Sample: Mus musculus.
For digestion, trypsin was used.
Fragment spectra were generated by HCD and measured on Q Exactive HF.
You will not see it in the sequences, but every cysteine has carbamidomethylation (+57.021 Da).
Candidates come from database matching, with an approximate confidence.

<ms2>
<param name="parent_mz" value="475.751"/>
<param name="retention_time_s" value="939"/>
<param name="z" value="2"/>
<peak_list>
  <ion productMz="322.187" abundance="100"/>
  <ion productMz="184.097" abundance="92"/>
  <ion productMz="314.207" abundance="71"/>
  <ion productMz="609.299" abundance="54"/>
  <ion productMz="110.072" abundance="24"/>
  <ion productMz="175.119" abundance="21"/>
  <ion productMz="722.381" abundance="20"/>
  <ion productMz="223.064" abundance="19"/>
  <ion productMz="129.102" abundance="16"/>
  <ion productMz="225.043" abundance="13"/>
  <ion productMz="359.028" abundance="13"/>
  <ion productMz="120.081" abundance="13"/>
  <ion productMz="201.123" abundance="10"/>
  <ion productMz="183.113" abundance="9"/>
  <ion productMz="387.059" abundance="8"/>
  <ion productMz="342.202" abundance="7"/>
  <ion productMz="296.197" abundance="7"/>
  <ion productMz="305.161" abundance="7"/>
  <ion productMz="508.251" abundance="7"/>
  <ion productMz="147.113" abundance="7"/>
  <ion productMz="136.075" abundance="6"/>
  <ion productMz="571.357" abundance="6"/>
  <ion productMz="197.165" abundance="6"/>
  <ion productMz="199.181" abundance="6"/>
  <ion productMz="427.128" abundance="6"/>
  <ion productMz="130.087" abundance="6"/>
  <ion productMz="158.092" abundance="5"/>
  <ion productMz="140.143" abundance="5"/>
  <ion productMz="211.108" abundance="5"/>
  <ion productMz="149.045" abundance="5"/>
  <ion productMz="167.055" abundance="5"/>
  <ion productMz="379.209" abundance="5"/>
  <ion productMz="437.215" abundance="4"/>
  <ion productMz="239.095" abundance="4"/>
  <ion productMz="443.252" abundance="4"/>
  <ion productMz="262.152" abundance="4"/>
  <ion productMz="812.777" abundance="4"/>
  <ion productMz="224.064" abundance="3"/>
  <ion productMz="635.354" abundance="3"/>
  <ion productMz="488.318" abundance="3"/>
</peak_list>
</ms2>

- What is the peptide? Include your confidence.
  K[Succinyl]LTADFR
Confidence: probable, 90%
Competing matches: -

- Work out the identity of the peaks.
  120.081 (Imm-F), 158.092 (y1-NH3), 175.119 (y1), 201.123 (a1), 305.161 (y2-NH3), 314.207 (a2), 322.187 (y2), 342.202 (b2), 437.215 (y3), 443.252 (b3), 508.251 (y4), 609.299 (y5), 722.381 (y6)